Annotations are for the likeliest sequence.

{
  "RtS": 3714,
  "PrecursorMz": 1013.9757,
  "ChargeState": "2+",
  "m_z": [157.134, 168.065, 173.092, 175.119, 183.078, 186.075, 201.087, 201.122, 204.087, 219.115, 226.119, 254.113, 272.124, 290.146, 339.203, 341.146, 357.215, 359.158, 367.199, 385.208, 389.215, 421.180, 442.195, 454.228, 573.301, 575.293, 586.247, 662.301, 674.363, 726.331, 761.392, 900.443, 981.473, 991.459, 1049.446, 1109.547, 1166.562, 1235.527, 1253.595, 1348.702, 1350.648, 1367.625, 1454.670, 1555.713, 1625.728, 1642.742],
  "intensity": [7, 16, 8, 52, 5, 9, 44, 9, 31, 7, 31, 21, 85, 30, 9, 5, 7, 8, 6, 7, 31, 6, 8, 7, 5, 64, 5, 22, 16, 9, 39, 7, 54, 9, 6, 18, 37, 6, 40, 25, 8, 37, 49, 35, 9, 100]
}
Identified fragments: 175.119 [y1+ +R], 290.146 [y2+ +D], 389.215 [y3+ +V], 575.293 [y4+ +W], 674.363 [y5+ +V], 761.392 [y6+ +S], 981.473 [y8+ +GY], 1109.547 [y9+ +Q], 1166.562 [y10+ +G], 1253.595 [y11+ +S], 1367.625 [y12+ +N], 1454.670 [y13+ +S], 1555.713 [y14+ +T], 1642.742 [y15+ +S], 201.087 [b2+ +EA], 272.124 [b3+ +A], 385.208 [b4+ +I], 1625.728 [y15-NH3+], 183.078 [b2-H2O+], 254.113 [b3-H2O+], 367.199 [b4-H2O+], 454.228 [b5-H2O+], 173.092 [a2+], 357.215 [a4+], 201.122 [internal IS]
Proposed peptide: EAAISTSNSGQGYSVWVDR - very strong, 99%
Precursor error: -1.2 ppm
Neutral mass: 2025.937 Da
Residues the ladder does not order: E1-A2, G12-Y13

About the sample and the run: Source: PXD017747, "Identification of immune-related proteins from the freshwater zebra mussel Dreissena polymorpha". Species sampled: Dreissena polymorpha. Proteolysis was carried out with trypsin. Data were collected on Q Exactive HF.